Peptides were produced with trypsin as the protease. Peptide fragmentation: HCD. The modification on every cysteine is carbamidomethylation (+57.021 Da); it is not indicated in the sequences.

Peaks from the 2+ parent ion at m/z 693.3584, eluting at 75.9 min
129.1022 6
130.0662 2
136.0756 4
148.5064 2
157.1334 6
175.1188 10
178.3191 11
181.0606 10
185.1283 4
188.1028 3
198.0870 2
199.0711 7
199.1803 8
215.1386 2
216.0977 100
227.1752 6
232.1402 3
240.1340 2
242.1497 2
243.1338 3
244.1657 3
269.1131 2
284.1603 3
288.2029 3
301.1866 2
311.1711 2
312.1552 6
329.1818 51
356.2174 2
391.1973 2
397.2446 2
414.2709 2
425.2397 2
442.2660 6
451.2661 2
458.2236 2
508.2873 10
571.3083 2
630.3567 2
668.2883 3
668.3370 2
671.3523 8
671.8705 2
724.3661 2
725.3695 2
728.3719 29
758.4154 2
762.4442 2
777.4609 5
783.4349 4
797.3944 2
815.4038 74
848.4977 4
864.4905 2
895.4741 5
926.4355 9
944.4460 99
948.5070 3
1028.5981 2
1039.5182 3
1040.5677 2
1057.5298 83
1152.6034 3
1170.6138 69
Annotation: 175.1188 = y1 +R, 288.2029 = y2 +I, 451.2661 = y3 +Y, 508.2873 = y4 +G, 671.3523 = y5 +Y, 728.3719 = y6 +G, 815.4038 = y7 +S, 944.4460 = y8 +E, 1057.5298 = y9 +L, 1170.6138 = y10 +L, 216.0977 = b2 +SQ, 329.1818 = b3 +L, 442.2660 = b4 +L, 571.3083 = b5 +E, 797.3944 = y7-H2O, 926.4355 = y8-H2O, 1039.5182 = y9-H2O, 1152.6034 = y10-H2O, 198.0870 = b2-H2O, 199.0711 = b2-NH3, 311.1711 = b3-H2O, 312.1552 = b3-NH3, 425.2397 = b4-NH3, 188.1028 = a2, 301.1866 = a3, 414.2709 = a4, 199.1803 = int(LL-CO), 215.1386 = int(LE-CO), 227.1752 = int(LL), 242.1497 = int(QL), 243.1338 = int(LE), 356.2174 = int(LLE), 136.0756 = Imm-Y
Assignment: SQLLESGYGYIR
Assignment confidence: very high
Chemical formula: C62H96N16O20 | Theoretical neutral mass: 1384.6987 Da | Mass error: +2.6 ppm | Matched intensity: 86% | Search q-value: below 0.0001